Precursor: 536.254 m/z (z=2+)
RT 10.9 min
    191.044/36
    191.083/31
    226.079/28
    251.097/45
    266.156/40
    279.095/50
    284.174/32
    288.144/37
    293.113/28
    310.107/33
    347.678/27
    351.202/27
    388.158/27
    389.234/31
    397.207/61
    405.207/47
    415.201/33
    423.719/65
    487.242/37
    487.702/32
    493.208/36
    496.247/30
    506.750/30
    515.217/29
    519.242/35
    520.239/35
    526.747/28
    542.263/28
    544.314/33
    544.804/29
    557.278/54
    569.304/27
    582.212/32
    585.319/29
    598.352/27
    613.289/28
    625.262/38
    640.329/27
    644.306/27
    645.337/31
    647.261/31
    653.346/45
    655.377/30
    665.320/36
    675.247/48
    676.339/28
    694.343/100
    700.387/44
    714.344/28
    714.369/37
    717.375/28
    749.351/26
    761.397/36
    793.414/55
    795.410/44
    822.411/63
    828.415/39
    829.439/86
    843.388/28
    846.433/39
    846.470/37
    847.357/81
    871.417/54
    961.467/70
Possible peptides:
#1 DYVHC[Carbamidomethyl]LHK, probability 0.99
Molecular formula: C47H70N14O13S
Calculated monoisotopic mass: 1070.4967 Da
Intensity explained: 20%
Backbone bonds with an ion: 5 of 7
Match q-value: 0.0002
Protein: Integrator complex subunit 1 (INTS1, Q8N201)
Precursor neutral mass: 1070.493 Da
Residues the ladder does not order: D1-Y2, H7-K8
Ion assignments:
    191.044/36 (?)
    191.083/31 (?)
    226.079/28 (?)
    251.097/45 (a2)
    266.156/40 (?)
    279.095/50 (b2)
    284.174/32 (y2)
    288.144/37 (?)
    293.113/28 (?)
    310.107/33 (?)
    347.678/27 (y5²⁺)
    351.202/27 (?)
    388.158/27 (?)
    389.234/31 (?)
    397.207/61 (y6²⁺)
    405.207/47 (?)
    415.201/33 (?)
    423.719/65 (?)
    487.242/37 (?)
    487.702/32 (?)
    493.208/36 (?)
    496.247/30 (?)
    506.750/30 (?)
    515.217/29 (b4)
    519.242/35 (?)
    520.239/35 (?)
    526.747/28 (?)
    542.263/28 (?)
    544.314/33 (?)
    544.804/29 (?)
    557.278/54 (y4)
    569.304/27 (?)
    582.212/32 (?)
    585.319/29 (?)
    598.352/27 (?)
    613.289/28 (?)
    625.262/38 (?)
    640.329/27 (?)
    644.306/27 (?)
    645.337/31 (?)
    647.261/31 (?)
    653.346/45 (?)
    655.377/30 (?)
    665.320/36 (?)
    675.247/48 (b5)
    676.339/28 (?)
    694.343/100 (y5)
    700.387/44 (?)
    714.344/28 (?)
    714.369/37 (?)
    717.375/28 (?)
    749.351/26 (?)
    761.397/36 (?)
    793.414/55 (y6)
    795.410/44 (?)
    822.411/63 (?)
    828.415/39 (?)
    829.439/86 (?)
    843.388/28 (?)
    846.433/39 (?)
    846.470/37 (?)
    847.357/81 (?)
    871.417/54 (?)
    961.467/70 (?)

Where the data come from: This one is from Homo sapiens. The sample: material: esophagogastric junction tissue. Digestion enzyme: trypsin. Mass spectrometer used: autoflex.